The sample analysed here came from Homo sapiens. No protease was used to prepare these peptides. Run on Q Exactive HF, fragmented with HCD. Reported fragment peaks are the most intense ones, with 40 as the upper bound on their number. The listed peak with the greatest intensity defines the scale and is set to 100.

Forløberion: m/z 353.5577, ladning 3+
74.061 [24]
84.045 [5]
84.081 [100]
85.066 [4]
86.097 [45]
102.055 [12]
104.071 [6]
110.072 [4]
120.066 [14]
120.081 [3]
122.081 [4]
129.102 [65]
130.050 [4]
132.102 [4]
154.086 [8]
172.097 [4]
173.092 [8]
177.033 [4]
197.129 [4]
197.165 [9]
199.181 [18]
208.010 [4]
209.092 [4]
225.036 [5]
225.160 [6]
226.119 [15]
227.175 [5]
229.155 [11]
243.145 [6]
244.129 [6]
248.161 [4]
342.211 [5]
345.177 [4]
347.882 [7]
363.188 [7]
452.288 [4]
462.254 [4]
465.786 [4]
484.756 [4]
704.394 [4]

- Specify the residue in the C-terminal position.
  T (threonine).

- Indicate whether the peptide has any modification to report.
  Modifications to report: none.

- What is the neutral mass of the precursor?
  Applying (m/z − 1.00728) × 3 yields 1057.651 Da.

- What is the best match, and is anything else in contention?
  KLINKVDKT
Match probability: 0.99
Could also be: none

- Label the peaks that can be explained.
  T immonium at 74.06, K-NH3 immonium at 84.08, L/I immonium at 86.10, y1-H2O at 102.06, y1 at 120.07, y3-H2O^2 at 173.09, b2-NH3 at 225.16, y2 at 248.16, int(NKV) at 342.21, y3-H2O at 345.18, parent-NH3^3 at 347.88, y3 at 363.19, b4-NH3 at 452.29, y4 at 462.25, y8^2 at 465.79, y6 at 704.39